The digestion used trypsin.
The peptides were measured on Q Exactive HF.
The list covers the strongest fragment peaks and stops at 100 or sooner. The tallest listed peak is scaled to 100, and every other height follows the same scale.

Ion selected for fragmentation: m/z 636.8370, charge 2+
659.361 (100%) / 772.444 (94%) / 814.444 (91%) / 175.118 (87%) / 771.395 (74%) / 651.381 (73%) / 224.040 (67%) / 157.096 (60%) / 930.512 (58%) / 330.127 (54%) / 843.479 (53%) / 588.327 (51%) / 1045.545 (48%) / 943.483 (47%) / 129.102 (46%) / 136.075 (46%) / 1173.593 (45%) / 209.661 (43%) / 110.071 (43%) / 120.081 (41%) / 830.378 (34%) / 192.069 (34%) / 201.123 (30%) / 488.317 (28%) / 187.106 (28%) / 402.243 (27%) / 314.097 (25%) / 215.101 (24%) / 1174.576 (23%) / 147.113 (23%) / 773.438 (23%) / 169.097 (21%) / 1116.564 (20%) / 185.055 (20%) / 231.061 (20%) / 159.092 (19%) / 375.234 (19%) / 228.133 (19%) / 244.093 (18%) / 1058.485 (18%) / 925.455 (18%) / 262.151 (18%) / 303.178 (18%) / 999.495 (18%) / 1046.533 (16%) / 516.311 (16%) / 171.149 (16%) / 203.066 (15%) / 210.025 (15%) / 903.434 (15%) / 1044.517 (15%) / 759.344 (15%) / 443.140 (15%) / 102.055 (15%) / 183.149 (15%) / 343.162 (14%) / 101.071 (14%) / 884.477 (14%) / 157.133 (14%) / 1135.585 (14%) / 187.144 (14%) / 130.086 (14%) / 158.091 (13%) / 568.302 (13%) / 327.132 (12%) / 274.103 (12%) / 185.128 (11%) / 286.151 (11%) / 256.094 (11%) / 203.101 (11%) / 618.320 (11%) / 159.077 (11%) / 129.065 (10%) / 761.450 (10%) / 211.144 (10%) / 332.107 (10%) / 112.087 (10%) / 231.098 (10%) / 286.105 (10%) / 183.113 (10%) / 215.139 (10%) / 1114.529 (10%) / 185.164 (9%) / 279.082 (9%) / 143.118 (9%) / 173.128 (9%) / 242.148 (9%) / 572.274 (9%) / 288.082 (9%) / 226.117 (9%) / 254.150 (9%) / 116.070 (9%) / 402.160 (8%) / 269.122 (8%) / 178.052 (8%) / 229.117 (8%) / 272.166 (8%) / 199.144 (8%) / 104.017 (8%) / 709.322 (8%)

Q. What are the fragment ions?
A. y1 at 175.118, y2 at 303.178, y3 at 402.243, y4 at 588.327, y5 at 659.361, y6 at 772.444, y7 at 843.479, y8 at 930.512, y9 at 1045.545, y10 at 1116.564, y11 at 1173.593, b2 at 157.096, b3 at 228.133, b4 at 343.162, y1-NH3 at 158.091, y2-NH3 at 286.151, a2 at 129.102, int. GAD at 244.093, int. ADS-H2O at 256.094, int. ADS at 274.103, imm Q at 101.071, imm R-NH3 at 112.087, imm W at 159.092

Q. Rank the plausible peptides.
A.
  VGADSALAWVQR (99%)
Probable co-eluting peptide: DDTEYYLLSR, charge 2, m/z 637.80; its peaks: b2 at 231.061, y2 at 262.151, b3 at 332.107, y3 at 375.234, y4 at 488.317, y5 at 651.381, y6 at 814.444, y7 at 943.483